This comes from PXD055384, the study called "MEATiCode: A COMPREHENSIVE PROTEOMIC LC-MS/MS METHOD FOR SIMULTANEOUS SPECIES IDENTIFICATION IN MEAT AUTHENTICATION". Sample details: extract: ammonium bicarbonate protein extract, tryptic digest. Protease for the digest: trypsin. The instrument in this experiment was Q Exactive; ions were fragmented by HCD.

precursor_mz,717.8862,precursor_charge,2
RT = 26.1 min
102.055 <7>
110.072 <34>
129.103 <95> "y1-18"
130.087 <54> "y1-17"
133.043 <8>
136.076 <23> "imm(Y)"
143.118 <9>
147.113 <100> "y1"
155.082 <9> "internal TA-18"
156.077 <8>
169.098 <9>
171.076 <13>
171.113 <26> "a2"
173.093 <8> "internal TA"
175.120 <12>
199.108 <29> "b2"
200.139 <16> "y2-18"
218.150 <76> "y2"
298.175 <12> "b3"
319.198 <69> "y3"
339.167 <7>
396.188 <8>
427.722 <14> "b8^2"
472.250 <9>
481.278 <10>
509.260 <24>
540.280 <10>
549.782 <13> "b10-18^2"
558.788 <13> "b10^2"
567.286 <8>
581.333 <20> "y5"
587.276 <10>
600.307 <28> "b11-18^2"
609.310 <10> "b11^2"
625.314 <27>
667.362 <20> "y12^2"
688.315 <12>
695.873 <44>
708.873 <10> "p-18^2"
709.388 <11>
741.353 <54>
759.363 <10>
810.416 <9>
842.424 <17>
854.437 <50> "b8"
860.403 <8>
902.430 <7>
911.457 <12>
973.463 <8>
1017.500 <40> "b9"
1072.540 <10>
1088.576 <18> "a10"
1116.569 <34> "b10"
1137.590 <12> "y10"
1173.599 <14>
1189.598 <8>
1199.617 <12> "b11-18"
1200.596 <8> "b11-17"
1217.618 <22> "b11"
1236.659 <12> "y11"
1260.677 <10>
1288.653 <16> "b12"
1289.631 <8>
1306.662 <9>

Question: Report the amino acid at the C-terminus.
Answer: K, lysine.

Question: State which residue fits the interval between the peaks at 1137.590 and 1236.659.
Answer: Subtraction gives 99.069, which matches the residue mass of valine (V) (99.068).

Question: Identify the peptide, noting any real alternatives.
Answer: TPVADRVDYVTAK (0.99)

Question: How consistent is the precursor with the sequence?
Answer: Referenced to the computed m/z of 717.8830, the error is +4.5 ppm.

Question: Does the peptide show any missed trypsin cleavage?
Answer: Total missed: 1 (after R6).

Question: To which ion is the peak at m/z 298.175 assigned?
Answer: m/z 298.175 represents b3, namely the first 3 residues (TPV), charge 1+.

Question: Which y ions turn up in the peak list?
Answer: y1, y2, y3, y5, y10, y11 and y12.